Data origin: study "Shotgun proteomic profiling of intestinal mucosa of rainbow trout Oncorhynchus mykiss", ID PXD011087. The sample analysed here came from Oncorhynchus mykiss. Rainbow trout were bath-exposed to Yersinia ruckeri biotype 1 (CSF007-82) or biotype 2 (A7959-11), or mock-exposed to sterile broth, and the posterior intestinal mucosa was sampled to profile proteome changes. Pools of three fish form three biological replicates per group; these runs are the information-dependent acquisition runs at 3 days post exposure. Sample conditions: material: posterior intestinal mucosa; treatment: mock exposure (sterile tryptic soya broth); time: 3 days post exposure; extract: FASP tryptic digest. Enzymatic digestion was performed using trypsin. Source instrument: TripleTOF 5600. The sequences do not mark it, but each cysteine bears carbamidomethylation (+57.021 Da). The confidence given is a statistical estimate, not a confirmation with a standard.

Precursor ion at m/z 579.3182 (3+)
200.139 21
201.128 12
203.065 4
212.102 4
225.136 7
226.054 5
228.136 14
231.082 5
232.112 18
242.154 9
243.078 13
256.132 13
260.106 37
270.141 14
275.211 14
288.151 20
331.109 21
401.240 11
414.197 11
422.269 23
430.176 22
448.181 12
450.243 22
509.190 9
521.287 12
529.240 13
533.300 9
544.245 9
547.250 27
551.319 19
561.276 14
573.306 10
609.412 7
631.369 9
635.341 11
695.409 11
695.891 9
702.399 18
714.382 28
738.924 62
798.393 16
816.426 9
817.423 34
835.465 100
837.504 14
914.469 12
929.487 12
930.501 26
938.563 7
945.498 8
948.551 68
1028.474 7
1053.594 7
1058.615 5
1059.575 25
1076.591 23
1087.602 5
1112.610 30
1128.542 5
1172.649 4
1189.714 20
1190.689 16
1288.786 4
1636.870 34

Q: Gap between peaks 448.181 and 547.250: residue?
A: Observed difference: 99.069. Matching residue: valine (V). Residue mass: 99.068.

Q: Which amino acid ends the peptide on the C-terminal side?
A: Residue: lysine (K).

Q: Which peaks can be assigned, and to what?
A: y(2) +KK = 275.211, y(3) +F = 422.269, y(4) +E = 551.319, y(7) +GNI = 835.465, y(8) +L = 948.551, y(9) +Q = 1076.591, y(10) +L = 1189.714, y(11) +V = 1288.786, y(12)(2+) +T = 695.409, y(13)(2+) +S = 738.924, y(14) +C = 1636.870, b(2) +VC = 260.106, b(4) +ST = 448.181, b(5) +V = 547.250, y(4)-H2O = 533.300, y(9)-H2O = 1058.615, y(9)-NH3 = 1059.575, y(10)-NH3 = 1172.649, b(4)-H2O = 430.176, b(5)-H2O = 529.240, a(2) = 232.112, p-H2O(3+) = 573.306, internal NI-CO = 200.139, internal NI = 228.136, internal STVL = 401.240, internal GNIE = 414.197

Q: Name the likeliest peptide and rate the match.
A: VCSTVLQLGNIEFKK (firm)

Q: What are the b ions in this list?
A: b2, b4 and b5.